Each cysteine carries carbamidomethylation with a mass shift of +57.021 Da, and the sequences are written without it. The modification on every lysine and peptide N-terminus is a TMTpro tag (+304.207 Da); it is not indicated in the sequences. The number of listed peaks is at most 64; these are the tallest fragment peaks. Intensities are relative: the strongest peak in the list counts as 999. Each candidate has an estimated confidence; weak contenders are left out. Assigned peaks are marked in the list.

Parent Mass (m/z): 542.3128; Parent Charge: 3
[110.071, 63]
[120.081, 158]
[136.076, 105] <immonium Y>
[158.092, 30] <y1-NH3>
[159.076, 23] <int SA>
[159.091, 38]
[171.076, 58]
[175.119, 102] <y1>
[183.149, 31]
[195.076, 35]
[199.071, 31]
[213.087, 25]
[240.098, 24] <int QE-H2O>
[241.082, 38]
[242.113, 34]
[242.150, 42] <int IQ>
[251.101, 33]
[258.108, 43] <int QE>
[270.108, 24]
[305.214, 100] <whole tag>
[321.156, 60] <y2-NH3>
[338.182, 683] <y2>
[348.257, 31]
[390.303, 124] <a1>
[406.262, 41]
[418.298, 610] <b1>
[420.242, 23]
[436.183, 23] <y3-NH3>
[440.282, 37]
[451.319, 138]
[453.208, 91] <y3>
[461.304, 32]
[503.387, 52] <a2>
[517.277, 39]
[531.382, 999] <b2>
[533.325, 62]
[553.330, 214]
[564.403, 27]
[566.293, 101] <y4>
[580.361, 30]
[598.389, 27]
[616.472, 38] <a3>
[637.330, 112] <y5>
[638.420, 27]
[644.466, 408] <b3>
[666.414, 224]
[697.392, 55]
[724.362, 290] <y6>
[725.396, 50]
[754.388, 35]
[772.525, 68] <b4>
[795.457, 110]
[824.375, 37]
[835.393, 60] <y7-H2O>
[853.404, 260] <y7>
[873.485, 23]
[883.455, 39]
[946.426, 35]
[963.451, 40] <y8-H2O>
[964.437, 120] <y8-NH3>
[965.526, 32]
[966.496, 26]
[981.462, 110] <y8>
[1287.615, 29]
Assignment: IIIQESALDYR (0.99)
Modified residues: only the fixed ones; Calculated monoisotopic mass: 1623.9157 Da; Precursor mass error: +0.6 ppm; Explained intensity: 70%; Backbone bonds with an ion: 10 of 10; Source protein: Golgi apparatus protein 1 (Glg1, G3V8G5); Position in protein: 982-992; Measured neutral mass: 1623.917 Da; Order not shown by the fragments: none

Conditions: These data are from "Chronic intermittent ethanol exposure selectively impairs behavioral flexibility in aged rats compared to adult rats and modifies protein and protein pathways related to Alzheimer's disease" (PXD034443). The biological source of the sample is Rattus norvegicus. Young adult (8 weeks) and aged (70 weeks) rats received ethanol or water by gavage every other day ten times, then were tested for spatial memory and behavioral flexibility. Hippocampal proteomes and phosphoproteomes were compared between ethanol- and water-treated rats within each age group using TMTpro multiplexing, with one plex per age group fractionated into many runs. Sample conditions: material: hippocampus; time: aged (70 weeks old at start); tmt mix: ethanol gavage and water gavage rats; fraction: 23. Enzyme: trypsin. The experiment used Q Exactive HF as its mass spectrometer.